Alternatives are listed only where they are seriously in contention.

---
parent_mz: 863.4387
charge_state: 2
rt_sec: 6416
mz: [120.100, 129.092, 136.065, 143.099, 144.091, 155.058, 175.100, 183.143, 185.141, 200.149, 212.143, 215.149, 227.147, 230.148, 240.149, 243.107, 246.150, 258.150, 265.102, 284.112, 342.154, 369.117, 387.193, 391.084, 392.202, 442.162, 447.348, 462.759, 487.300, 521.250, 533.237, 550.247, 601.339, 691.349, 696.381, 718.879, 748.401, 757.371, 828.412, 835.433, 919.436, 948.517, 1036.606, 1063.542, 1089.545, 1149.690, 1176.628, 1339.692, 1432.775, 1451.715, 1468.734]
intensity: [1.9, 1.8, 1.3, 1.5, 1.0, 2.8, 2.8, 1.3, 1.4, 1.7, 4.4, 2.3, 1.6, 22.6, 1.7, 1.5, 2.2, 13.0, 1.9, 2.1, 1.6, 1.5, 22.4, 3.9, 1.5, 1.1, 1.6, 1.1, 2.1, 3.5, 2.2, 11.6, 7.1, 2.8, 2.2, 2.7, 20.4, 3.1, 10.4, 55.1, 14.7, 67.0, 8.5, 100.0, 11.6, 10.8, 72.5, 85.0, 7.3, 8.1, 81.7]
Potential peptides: {"[Carbamidomethyl]-SLEYLDLSFNQIAR": "60%"}
Measured neutral mass: 1724.863 Da
Annotation: 246.150 (y2), 487.300 (y4), 601.339 (y5), 748.401 (y6), 835.433 (y7), 948.517 (y8), 1063.542 (y9), 1176.628 (y10), 1339.692 (y11), 1468.734 (y12), 258.150 (b2), 387.193 (b3), 550.247 (b4), 1451.715 (y12-NH3), 230.148 (a2), 243.107 (int NQ)

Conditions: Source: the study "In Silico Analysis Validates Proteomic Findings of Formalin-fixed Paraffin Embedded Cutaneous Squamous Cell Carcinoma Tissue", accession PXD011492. This one is from Homo sapiens. Conditions of this sample: material: skin tissue, formalin-fixed paraffin-embedded, laser-capture microdissected; clinical group: cutaneous squamous cell carcinoma tumor. Proteolytic enzyme: trypsin. Spectra from LTQ Orbitrap.